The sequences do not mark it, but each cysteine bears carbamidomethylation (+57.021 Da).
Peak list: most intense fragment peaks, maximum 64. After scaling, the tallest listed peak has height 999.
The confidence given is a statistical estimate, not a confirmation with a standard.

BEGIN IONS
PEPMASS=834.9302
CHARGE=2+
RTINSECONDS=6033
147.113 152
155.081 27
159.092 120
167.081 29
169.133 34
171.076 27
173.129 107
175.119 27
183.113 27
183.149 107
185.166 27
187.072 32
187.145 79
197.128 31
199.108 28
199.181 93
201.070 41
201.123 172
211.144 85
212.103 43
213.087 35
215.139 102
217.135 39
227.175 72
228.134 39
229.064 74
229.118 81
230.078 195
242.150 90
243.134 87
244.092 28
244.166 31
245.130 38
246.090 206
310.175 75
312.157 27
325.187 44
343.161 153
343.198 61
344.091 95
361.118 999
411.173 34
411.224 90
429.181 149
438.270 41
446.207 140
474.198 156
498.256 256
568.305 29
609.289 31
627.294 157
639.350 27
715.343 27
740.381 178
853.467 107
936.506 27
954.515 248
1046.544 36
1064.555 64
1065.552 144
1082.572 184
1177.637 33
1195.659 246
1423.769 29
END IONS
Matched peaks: 147.113 -> y1 +K; 310.175 -> y2 +Y; 411.224 -> y3 +T; 498.256 -> y4 +S; 627.294 -> y5 +E; 740.381 -> y6 +L; 853.467 -> y7 +L; 954.515 -> y8 +T; 1082.572 -> y9 +Q; 1195.659 -> y10 +L; 1423.769 -> y12 +DI; 246.090 -> b2 +MN; 361.118 -> b3 +D; 474.198 -> b4 +I; 715.343 -> b6 +LQ; 609.289 -> y5-H2O; 936.506 -> y8-H2O; 1064.555 -> y9-H2O; 1065.552 -> y9-NH3; 1177.637 -> y10-H2O; 229.064 -> b2-NH3; 344.091 -> b3-NH3; 446.207 -> a4; 187.145 -> internal-TL-CO; 197.128 -> internal-TL-H2O; 199.181 -> internal-IL-CO; 201.123 -> internal-DI-CO; 215.139 -> internal-TL; 227.175 -> internal-IL; 229.118 -> internal-DI; 230.078 -> internal-ND; 242.150 -> internal-LQ; 243.134 -> internal-LE; 325.187 -> internal-LQT-H2O; 343.161 -> internal-NDI; 343.198 -> internal-LQT
ID: MNDILQTLLESTYK
ID confidence: confident, 99%
Lower-ranked matches: none
Chemical formula: C73H121N17O25S
Precursor error: +1.1 ppm
Intensity explained: 79%
Backbone bonds with an ion: 12 of 13
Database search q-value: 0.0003
Neutral mass: 1667.846 Da
Residues whose order the peaks leave open: M1-N2

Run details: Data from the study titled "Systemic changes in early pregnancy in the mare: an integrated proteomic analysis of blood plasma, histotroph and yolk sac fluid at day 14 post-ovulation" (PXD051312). organism=Equus caballus. Digested with trypsin. Fragmentation technique: HCD.